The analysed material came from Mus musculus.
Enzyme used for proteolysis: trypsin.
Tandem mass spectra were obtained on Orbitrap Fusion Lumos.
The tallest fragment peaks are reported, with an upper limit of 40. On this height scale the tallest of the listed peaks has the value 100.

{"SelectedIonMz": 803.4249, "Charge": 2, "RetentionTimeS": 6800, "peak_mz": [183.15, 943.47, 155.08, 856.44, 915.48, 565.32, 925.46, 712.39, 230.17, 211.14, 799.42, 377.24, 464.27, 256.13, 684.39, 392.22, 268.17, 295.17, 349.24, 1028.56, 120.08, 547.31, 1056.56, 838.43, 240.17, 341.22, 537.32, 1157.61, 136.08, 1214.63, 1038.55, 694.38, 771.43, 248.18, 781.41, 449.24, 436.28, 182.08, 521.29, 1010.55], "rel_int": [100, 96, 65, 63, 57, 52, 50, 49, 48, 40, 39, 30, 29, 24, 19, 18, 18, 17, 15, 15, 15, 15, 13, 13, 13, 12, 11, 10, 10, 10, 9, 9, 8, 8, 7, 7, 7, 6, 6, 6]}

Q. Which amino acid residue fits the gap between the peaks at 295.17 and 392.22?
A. The two peaks differ by 97.05; this matches proline (P), residue mass 97.05.

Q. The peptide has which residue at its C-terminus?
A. Y, tyrosine.

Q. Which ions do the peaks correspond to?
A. 182.08 y1 +Y, 295.17 y2 +L, 392.22 y3 +P, 449.24 y4 +G, 377.24 b1 +(tmt)-F, 464.27 b2 +S, 565.32 b3 +T, 712.39 b4 +F, 799.42 b5 +S, 856.44 b6 +G, 943.47 b7 +S, 1056.56 b8 +I, 1157.61 b9 +T, 1214.63 b10 +G, 547.31 b3-H2O, 694.38 b4-H2O, 781.41 b5-H2O, 838.43 b6-H2O, 925.46 b7-H2O, 1038.55 b8-H2O, 349.24 a1, 436.28 a2, 537.32 a3, 684.39 a4, 771.43 a5, 915.48 a7, 1028.56 a8, 155.08 internal-GP, 183.15 internal-PL-CO, 211.14 internal-PL, 256.13 internal-TGP, 268.17 internal-GPL, 120.08 Imm-F, 136.08 Imm-Y, 230.17 whole tag

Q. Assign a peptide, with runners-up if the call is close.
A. (tmt)-FSTFSGSITGPLY (prob. 99%)

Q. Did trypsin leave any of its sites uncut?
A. None.

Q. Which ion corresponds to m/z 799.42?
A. m/z 799.42, ion b5, the first 5 residues (FSTFS), charge 1+.

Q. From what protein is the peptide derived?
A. Neurofilament medium polypeptide (Nefm, P08553), residues 410 to 422.